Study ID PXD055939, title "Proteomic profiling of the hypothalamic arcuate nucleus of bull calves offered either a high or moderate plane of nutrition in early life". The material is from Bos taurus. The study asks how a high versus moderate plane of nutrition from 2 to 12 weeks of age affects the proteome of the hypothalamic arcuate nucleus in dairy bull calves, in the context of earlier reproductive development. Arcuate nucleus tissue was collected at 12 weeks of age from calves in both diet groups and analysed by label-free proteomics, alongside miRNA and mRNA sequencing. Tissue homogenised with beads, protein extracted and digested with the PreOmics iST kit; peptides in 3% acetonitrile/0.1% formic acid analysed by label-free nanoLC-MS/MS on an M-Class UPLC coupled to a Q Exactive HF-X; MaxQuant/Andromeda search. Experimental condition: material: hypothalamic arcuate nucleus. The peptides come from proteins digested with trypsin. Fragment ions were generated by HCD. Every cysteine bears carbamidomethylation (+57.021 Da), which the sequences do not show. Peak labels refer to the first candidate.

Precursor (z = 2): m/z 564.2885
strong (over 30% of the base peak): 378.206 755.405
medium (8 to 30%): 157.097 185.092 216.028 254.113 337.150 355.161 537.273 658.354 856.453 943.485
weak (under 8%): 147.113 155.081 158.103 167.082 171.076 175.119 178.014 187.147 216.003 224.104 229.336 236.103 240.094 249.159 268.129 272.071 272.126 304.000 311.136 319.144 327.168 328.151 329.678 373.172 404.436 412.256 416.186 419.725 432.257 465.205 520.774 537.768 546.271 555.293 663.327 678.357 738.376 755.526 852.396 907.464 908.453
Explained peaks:
175.119: y1 +R
432.257: y4 +GTV
658.354: y6 +PE
329.678: y6++
755.405: y7 +P
378.206: y7++
856.453: y8 +T
943.485: y9 +S
520.774: y10++ +P
185.092: b2 +SP
272.126: b3 +S
373.172: b4 +T
738.376: y7-NH3
419.725: y8-H2O++
167.082: b2-H2O
254.113: b3-H2O
355.161: b4-H2O
157.097: a2
158.103: a2 isotope
Shortlist:
1) SPSTPPEGTVR (0.99)
Mods: none
Elemental formula: C47H78N14O18
Backbone bonds with an ion: 7 of 10
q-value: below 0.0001
Species: Bos taurus